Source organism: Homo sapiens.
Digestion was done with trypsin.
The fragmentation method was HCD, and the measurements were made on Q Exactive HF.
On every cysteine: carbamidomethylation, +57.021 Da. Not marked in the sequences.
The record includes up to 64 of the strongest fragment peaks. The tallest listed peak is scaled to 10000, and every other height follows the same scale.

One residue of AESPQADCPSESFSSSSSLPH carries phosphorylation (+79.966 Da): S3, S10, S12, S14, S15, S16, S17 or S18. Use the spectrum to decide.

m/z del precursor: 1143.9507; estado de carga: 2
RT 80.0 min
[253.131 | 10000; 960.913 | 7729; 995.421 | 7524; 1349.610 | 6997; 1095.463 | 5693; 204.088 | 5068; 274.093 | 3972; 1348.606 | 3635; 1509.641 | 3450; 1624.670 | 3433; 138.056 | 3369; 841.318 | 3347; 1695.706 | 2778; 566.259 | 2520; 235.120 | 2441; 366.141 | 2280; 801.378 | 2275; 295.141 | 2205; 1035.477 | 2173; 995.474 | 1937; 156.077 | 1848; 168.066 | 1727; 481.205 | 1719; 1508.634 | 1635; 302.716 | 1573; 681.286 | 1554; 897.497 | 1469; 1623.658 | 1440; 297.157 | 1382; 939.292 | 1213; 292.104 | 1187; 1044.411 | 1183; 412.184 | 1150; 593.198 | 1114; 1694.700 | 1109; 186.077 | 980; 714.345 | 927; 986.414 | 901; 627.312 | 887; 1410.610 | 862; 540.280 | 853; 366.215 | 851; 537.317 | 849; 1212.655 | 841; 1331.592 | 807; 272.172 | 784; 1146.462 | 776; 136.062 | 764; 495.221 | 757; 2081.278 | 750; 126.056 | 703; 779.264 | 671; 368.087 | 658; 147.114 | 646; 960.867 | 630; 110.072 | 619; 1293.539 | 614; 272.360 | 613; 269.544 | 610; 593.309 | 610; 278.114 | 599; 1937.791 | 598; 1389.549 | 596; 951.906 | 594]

ion(s): y(13) at 1348.606, y(14) at 1508.634 and y(15) at 1623.658 | fits: S3 | does not fit: S10. Supporting ion data: y(10) at 1035.477, y(13) at 1348.606 and y(14) at 1508.634. Fit: S3, not S12. What is seen for y(8) at 801.378, y(10) at 1035.477 and y(13) at 1348.606 fits S3 and does not fit S14. The peptide is AES(ph)PQADCPSESFSSSSSLPH; the site is S3.

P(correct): 99%
What each peak is: imm. H (110.072); y(1) (156.077); y(2)-H2O (235.120); y(2) (253.131); PQA internal (297.157); y(3) (366.215); b(3) (368.087); PQAD internal (412.184); b(5)-H3PO4 (495.221); y(5) (540.280); b(6)-H3PO4 (566.259); b(5) (593.198); y(6) (627.312); b(7)-H3PO4 (681.286); y(7) (714.345); b(7) (779.264); y(8) (801.378); b(8)-H3PO4 (841.318); b(8) (939.292); y(18)-NH3 2+ (951.906); y(10) (1035.477); y(13) (1348.606); y(14) (1508.634); y(15) (1623.658); y(16) (1694.700)